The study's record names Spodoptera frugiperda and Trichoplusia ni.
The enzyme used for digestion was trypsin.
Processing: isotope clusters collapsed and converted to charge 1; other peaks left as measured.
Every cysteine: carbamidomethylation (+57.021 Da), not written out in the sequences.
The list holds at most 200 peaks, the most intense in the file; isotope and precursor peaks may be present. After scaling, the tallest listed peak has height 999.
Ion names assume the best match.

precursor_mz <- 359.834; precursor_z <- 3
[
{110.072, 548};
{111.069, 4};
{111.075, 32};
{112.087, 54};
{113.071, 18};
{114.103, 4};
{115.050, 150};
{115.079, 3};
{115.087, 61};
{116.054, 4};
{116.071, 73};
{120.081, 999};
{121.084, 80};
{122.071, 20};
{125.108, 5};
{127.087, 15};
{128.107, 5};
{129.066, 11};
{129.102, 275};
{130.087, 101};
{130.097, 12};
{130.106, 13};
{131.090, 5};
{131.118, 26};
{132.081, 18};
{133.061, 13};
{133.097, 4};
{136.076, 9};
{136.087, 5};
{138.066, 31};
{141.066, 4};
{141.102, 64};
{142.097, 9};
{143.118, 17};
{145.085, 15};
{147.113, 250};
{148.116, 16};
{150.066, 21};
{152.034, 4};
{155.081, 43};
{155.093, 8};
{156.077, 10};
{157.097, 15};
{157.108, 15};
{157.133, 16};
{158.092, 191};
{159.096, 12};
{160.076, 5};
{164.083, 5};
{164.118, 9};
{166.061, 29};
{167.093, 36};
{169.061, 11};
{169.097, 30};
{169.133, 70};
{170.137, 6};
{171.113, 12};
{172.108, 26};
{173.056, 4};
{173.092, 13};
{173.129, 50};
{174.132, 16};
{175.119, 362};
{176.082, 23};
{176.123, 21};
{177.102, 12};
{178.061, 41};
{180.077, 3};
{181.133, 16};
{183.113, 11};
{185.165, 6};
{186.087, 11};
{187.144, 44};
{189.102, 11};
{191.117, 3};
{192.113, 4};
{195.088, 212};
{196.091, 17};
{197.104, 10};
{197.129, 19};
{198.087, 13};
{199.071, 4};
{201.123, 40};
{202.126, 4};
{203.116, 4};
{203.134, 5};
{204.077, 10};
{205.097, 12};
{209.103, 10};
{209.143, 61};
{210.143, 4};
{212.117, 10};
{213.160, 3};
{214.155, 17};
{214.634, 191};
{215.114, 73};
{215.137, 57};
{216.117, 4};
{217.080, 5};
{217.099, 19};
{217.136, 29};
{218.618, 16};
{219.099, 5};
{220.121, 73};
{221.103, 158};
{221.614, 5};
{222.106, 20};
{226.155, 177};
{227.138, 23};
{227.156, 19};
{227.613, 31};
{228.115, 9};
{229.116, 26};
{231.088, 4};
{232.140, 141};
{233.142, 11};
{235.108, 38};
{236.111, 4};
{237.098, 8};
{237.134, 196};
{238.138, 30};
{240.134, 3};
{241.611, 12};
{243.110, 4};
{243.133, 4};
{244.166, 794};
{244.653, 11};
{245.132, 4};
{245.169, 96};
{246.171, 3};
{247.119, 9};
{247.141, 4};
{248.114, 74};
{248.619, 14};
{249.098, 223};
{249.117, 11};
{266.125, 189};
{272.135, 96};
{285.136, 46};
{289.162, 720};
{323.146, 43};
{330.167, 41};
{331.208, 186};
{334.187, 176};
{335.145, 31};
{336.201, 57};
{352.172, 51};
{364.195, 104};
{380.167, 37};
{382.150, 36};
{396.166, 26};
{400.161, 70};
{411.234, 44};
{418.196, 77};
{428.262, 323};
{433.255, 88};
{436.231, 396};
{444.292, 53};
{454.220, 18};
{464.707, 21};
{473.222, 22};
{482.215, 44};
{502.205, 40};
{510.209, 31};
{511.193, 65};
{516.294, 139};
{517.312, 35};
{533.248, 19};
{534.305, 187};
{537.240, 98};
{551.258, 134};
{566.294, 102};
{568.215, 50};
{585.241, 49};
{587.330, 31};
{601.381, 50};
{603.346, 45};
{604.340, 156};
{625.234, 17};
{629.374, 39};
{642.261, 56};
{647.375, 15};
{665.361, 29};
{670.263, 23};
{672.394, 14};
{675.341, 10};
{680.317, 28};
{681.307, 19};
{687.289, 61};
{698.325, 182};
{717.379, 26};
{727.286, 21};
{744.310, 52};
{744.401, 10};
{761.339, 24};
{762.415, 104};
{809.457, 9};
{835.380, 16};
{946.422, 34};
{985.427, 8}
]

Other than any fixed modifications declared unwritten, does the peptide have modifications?
No, there is none to report.

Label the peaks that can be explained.
175.119 is y1 +R; 232.140 is y2 +G; 289.162 is y3 +G; 145.085 is y3(2+); 436.231 is y4 +F; 218.618 is y4(2+); 551.258 is y5 +D; 698.325 is y6 +F; 835.380 is y7 +H; 418.196 is y7(2+); 115.050 is b2 +GG; 243.110 is b3 +Q; 380.167 is b4 +H; 642.261 is b6 +FD; 157.108 is y1-H2O; 158.092 is y1-NH3; 272.135 is y3-NH3; 533.248 is y5-H2O; 680.317 is y6-H2O; 946.422 is y8-NH3; 473.222 is y8-H2O(2+); 510.209 is b5-NH3; 625.234 is b6-NH3; 215.114 is a3; 352.172 is a4; 323.146 is internal GQH; 400.161 is internal HFD; 110.072 is H immonium; 112.087 is R-NH3 immonium; 120.081 is F immonium; 111.075 is H immonium M+1; 116.054 is b2 M+1; 121.084 is F immonium M+1; 159.096 is y1-NH3 M+1; 176.123 is y1 M+1; 216.117 is a3 M+1; 233.142 is y2 M+1

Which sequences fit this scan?
GGQHFDFGGR, confident